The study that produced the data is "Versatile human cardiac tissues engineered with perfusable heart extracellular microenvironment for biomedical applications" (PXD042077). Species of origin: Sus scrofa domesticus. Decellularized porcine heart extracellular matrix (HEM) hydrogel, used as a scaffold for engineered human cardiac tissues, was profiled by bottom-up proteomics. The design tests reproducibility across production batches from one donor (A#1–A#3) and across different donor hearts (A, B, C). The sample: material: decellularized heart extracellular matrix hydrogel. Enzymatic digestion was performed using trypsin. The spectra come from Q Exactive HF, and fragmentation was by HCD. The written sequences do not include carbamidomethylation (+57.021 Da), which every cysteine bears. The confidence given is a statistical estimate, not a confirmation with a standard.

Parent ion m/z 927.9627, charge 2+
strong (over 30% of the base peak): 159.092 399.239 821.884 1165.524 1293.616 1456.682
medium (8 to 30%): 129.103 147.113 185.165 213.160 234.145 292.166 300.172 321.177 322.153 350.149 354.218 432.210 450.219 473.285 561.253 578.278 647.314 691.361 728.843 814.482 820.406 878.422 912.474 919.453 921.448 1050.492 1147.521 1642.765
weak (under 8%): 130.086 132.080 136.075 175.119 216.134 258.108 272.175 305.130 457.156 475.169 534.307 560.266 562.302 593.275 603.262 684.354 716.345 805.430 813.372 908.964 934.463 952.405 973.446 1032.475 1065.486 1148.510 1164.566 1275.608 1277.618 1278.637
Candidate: VLWYKDETEIQESSK, 99%
Mods: none; Explained intensity: 86%; Observed mass: 1853.911 Da; Order not shown by the fragments: none
Fragment annotation: 129.103 y1-H2O | 130.086 y1-NH3 | 136.075 immonium Y | 147.113 y1 | 159.092 immonium W | 185.165 a2 | 213.160 b2 | 216.134 y2-H2O | 234.145 y2 | 258.108 internal QE | 272.175 internal LW-CO | 292.166 internal YK | 300.172 internal LW | 321.177 y3 | 322.153 internal WY-CO | 350.149 internal WY | 399.239 b3 | 432.210 y4-H2O | 450.219 y4 | 475.169 internal DETE | 534.307 a4 | 560.266 y5-H2O | 561.253 y5-NH3 | 562.302 b4 | 578.278 y5 | 593.275 internal WYKD | 647.314 y11++ | 691.361 y6 | 728.843 y12++ | 805.430 b6 | 813.372 y13-NH3++ | 820.406 y7 | 821.884 y13++ | 878.422 y14++ | 919.453 prec-NH3++ | 921.448 y8 | 934.463 b7 | 1032.475 y9-H2O | 1050.492 y9 | 1147.521 b9-NH3 | 1164.566 b9 | 1165.524 y10 | 1275.608 y11-H2O | 1293.616 y11 | 1456.682 y12 | 1642.765 y13